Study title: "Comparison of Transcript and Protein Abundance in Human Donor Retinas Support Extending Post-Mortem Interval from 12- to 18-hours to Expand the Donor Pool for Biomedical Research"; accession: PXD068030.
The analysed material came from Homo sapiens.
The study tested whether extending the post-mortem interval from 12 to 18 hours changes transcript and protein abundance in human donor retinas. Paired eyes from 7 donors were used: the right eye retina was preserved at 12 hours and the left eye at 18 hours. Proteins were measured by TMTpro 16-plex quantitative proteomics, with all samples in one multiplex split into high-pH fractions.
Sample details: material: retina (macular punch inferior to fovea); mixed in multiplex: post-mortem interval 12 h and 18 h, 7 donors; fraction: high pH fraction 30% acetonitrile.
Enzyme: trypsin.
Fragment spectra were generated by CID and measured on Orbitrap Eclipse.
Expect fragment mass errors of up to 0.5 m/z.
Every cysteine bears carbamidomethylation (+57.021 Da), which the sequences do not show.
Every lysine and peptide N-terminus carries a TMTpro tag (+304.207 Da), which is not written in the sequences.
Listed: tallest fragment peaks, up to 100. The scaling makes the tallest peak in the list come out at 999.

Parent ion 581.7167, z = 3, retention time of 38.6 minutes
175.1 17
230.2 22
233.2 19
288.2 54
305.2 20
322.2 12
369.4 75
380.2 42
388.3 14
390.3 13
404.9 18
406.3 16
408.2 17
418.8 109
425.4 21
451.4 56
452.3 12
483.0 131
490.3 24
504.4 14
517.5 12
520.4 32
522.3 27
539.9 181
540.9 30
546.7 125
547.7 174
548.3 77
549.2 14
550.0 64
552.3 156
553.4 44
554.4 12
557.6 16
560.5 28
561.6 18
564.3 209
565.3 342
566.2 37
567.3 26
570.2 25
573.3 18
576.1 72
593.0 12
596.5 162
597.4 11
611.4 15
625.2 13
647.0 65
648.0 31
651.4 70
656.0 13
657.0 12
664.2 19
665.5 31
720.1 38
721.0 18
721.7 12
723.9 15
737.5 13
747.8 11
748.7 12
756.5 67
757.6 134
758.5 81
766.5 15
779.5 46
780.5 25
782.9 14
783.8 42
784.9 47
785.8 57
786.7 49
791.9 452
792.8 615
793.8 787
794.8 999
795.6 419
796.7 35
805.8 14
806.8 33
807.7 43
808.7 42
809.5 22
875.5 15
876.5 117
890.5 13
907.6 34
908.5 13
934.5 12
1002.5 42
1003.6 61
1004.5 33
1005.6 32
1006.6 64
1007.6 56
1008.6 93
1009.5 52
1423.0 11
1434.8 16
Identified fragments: 369.4 -> b1++, 418.8 -> b2++, 451.4 -> y1, 452.3 -> y1 iso1, 483.0 -> b3++, 539.9 -> b4++, 552.3 -> y2, 553.4 -> y2 iso1, 596.5 -> b5++, 647.0 -> b6++, 665.5 -> y3, 779.5 -> y4, 780.5 -> y4 iso1, 907.6 -> y5, 908.5 -> y5 iso1, 1006.6 -> y6
Match: KVQNITK [good]
PTMs: only the fixed ones | Formula: C60[13C]21H142N14[15N]6O20 | Monoisotopic mass: 1742.1236 Da | Precursor error: +2.7 ppm | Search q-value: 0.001 | Species: Homo sapiens | Observed mass: 1742.128 Da | Order not fixed by the main ion series: none